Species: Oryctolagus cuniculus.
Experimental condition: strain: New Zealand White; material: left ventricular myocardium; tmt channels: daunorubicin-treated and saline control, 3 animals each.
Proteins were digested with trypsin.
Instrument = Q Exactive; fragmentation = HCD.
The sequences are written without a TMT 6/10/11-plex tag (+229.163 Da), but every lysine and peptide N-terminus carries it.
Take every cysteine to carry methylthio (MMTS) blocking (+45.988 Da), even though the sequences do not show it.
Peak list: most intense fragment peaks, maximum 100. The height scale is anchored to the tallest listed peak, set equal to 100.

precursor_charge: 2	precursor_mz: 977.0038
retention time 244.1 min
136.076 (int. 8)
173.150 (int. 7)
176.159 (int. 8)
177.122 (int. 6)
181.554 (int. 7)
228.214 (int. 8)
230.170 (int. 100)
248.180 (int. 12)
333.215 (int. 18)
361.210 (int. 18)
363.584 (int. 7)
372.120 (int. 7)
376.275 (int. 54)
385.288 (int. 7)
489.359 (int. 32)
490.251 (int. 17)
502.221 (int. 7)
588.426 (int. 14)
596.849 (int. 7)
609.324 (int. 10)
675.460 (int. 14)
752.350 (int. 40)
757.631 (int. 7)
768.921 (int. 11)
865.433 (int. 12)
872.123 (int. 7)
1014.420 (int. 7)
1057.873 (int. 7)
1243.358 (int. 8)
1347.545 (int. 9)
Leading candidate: MEFDICYTSVLK
P(correct): 0.99
Modifications: only the fixed ones; Precursor error: +3.4 ppm; Cleavages seen: 9 of 11; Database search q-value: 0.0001; Protein match: Phosphoglycerate mutase (PGAM2, G1U7S4); Location: 50-61; Precursor neutral mass: 1951.993 Da
Assigned peaks:
- y1, 376.275
- y2, 489.359
- y3, 588.426
- y4, 675.460
- b1, 361.210
- b2, 490.251
- b4, 752.350
- b5, 865.433
- b6, 1014.420
- a1, 333.215
- a3, 609.324
- immonium Y, 136.076
- whole tag, 230.170